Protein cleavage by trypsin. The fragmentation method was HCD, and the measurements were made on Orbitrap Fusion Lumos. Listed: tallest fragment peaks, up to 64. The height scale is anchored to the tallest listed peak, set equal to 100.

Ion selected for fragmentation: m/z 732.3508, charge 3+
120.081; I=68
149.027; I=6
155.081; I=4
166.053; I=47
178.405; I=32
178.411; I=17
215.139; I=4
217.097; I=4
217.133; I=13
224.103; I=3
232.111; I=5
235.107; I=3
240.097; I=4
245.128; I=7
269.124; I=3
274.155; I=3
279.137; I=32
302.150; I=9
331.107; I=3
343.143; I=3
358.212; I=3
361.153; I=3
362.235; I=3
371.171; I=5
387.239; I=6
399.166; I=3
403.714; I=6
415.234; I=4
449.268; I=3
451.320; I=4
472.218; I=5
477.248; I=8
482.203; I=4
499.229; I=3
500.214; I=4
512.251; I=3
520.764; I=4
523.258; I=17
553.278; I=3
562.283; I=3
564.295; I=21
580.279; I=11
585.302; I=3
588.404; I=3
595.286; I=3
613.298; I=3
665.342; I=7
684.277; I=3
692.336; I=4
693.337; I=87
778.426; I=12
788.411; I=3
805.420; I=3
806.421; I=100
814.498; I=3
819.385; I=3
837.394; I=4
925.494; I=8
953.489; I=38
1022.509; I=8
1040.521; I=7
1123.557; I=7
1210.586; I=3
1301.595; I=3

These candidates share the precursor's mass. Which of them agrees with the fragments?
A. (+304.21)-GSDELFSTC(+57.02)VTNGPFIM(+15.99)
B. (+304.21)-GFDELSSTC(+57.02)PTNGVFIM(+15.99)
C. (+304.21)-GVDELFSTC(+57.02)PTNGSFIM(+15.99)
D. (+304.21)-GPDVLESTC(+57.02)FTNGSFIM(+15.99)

A, (+304.21)-GSDELFSTC(+57.02)VTNGPFIM(+15.99).

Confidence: 99%
Identified fragments:
166.053	y1
279.137	y2
523.258	y4
580.279	y5
362.235	b1
449.268	b2
564.295	b3
693.337	b4
806.421	b5
953.489	b6
1040.521	b7
1301.595	b9
215.139	y2-64
788.411	b5-18
1022.509	b7-18
1123.557	b8-18
665.342	a4
778.426	a5
925.494	a6
155.081	internal GP
217.097	internal FS-18
217.133	internal PF-28
235.107	internal FS
245.128	internal PF
269.124	internal NGP
302.150	internal GPF
343.143	internal TC(+57.02)V-18
358.212	internal PFI
361.153	internal TC(+57.02)V
415.234	internal GPFI
120.081	imm F